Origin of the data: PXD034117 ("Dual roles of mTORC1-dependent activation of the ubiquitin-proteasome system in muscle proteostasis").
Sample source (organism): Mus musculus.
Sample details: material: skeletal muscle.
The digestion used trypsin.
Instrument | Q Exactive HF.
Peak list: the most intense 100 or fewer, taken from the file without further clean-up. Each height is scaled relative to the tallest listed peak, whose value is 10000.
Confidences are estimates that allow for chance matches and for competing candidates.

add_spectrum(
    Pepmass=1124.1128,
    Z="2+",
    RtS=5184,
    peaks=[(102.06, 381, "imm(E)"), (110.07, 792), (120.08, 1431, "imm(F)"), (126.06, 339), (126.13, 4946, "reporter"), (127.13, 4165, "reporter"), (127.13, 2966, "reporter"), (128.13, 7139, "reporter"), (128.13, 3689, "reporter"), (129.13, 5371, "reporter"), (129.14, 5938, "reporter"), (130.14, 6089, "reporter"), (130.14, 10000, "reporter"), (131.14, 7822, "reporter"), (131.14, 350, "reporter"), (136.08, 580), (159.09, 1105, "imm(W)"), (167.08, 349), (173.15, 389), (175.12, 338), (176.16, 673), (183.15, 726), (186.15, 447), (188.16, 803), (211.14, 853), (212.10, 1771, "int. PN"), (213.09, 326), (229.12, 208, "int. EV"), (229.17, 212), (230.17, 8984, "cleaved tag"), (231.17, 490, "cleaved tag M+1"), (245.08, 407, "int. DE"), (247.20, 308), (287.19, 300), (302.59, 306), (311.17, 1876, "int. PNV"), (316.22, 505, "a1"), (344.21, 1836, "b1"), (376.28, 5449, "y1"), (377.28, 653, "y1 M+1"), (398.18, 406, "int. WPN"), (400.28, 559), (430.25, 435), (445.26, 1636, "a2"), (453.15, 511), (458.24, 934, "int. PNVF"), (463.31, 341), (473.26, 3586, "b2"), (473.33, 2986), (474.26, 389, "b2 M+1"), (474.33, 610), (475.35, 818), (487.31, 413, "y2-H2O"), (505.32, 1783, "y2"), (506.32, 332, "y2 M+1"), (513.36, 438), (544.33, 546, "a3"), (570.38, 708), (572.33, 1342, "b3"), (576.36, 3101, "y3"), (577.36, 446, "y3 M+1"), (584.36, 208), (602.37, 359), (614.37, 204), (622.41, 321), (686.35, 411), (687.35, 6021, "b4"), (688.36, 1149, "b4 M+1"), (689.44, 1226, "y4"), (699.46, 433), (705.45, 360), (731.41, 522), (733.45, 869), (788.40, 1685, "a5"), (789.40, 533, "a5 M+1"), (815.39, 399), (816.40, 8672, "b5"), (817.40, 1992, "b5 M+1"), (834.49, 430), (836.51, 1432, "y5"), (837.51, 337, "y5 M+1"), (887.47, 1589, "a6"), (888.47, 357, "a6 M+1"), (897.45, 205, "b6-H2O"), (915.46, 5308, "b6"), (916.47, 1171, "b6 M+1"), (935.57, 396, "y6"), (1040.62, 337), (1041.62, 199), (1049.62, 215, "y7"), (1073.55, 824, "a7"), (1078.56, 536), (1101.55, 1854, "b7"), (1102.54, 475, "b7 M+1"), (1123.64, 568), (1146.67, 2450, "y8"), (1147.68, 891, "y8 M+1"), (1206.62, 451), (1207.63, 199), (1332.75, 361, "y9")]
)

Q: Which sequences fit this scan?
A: (tmt)-NEVDEVWPNVFIAEK(tmt), confident, 99%

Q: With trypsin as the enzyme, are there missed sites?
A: It has none.

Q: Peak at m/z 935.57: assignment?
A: m/z 935.57 is labelled y6, which refers to the last 6 residues (VFIAEK), charge 1+.